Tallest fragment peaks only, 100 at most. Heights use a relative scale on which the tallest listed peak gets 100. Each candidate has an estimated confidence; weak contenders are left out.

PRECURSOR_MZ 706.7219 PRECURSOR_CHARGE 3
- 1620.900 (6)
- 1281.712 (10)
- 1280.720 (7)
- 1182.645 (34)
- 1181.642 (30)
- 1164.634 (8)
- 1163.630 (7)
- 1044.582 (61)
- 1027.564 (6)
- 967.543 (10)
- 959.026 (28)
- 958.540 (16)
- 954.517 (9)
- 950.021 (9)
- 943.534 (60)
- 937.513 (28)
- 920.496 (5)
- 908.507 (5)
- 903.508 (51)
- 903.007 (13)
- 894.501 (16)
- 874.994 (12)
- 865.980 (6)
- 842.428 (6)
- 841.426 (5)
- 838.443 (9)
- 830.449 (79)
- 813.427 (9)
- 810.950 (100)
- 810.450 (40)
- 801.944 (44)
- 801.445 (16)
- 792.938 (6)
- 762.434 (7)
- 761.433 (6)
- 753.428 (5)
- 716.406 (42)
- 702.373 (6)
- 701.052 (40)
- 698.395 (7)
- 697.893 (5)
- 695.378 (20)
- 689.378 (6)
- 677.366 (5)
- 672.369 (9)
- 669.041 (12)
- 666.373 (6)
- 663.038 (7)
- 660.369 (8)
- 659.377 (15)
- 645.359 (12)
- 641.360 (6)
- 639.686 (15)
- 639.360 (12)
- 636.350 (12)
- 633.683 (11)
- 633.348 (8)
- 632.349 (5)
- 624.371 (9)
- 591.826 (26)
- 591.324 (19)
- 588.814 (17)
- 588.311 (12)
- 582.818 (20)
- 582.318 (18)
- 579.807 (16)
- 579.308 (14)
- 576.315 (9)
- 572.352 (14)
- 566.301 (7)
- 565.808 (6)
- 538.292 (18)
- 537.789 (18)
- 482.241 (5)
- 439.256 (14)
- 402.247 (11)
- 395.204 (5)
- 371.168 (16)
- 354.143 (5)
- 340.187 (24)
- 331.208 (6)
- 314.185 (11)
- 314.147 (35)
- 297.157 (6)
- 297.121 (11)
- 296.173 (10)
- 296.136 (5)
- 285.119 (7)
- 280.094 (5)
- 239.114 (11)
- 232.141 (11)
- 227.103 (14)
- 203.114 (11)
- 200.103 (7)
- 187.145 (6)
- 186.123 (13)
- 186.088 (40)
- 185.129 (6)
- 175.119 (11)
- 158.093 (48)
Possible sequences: {"NAQGKPELVHTLNGSGLAVGR": "near certain"}
Mods: none
Theoretical neutral mass: 2117.1341 Da
Explained intensity: 61%
Cleavages seen: 15 of 20
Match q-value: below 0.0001
Precursor neutral mass: 2117.144 Da
Ion assignments:
mz,ion
175.119,y1
232.141,y2
331.208,y3
402.247,y4
572.352,y6
716.406,y8
830.449,y9
943.534,y10
1044.582,y11
1181.642,y12
591.324,y12(2+)
1280.720,y13
810.450,y16(2+)
903.007,y18(2+)
186.088,b2
314.147,b3
371.168,b4
838.443,b8
937.513,b9
537.789,b10(2+)
588.311,b11(2+)
314.185,y3-NH3
698.395,y8-H2O
813.427,y9-NH3
1027.564,y11-NH3
1163.630,y12-H2O
582.318,y12-H2O(2+)
632.349,y13-NH3(2+)
801.445,y16-H2O(2+)
865.980,y17-NH3(2+)
894.501,y18-NH3(2+)
296.136,b3-H2O
297.121,b3-NH3
354.143,b4-NH3
482.241,b5-NH3
579.308,b11-H2O(2+)
158.093,a2
185.129,internal-LA
186.123,internal-GK
200.103,internal-AQ
227.103,internal-PE
239.114,internal-HT
340.187,internal-PEL
439.256,internal-PELV
576.315,internal-PELVH
677.366,internal-PELVHT
538.292,b10(2+) M+1
579.807,b11-H2O(2+) M+1
582.818,y12-H2O(2+) M+1
588.814,b11(2+) M+1
591.826,y12(2+) M+1
1164.634,y12-H2O M+1
1182.645,y12 M+1

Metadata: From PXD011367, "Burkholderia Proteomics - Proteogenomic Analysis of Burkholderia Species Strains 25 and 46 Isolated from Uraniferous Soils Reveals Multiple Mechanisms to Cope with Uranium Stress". The sample originates from Burkholderia sp. H5.7(2011). Sample details: strain: SRS-46; genome: SAMN08567954; material: cells; treatment: untreated (no uranium); dose: 0 µM uranium; time: 1 day; medium: 4 M medium with 0.04% yeast extract. Digestion protease: trypsin. Instrument of acquisition: Q Exactive.